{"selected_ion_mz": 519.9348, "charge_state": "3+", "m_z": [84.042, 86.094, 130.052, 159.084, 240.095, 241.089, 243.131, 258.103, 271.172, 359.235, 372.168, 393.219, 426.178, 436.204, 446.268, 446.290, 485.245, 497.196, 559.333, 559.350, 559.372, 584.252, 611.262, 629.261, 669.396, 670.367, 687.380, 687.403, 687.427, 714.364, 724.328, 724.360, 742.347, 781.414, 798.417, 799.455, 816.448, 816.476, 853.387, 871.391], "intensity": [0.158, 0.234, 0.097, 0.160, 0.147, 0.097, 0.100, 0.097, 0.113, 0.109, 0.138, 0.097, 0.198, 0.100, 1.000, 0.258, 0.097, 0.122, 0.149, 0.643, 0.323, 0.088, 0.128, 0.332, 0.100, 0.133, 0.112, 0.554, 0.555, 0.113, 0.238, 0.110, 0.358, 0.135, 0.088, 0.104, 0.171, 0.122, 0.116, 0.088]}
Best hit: EQWANLEQLSAIR
P(correct): 0.99
Elemental formula: C68H108N20O22; Theoretical neutral mass: 1556.7947 Da; Precursor mass error: -7.8 ppm; Bond coverage: 7 of 12; Protein: Spectrin beta chain, non-erythrocytic 1 (SPTBN1, Q01082); Residues: 724-736; Taxon: Homo sapiens; Observed mass: 1556.783 Da; Residues the ladder does not order: E1-Q2, W3-N5, A11-R13
Annotated peaks: imm(L/I) at 86.09 | b2-H2O at 240.10 | internal-LE at 243.13 | b2 at 258.10 | y2-NH3 at 271.17 | y3 at 359.24 | b3-H2O at 426.18 | y4 at 446.27 | internal-WANL at 485.25 | y5 at 559.35 | b5-H2O at 611.26 | b5 at 629.26 | y6-H2O at 669.40 | y6 at 687.40 | b6-H2O at 724.33 | b6 at 742.35 | y7 at 816.45 | b7-H2O at 853.39 | b7 at 871.39

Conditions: The sample was obtained from Homo sapiens. The digestion used trypsin. Run on TripleTOF 5600.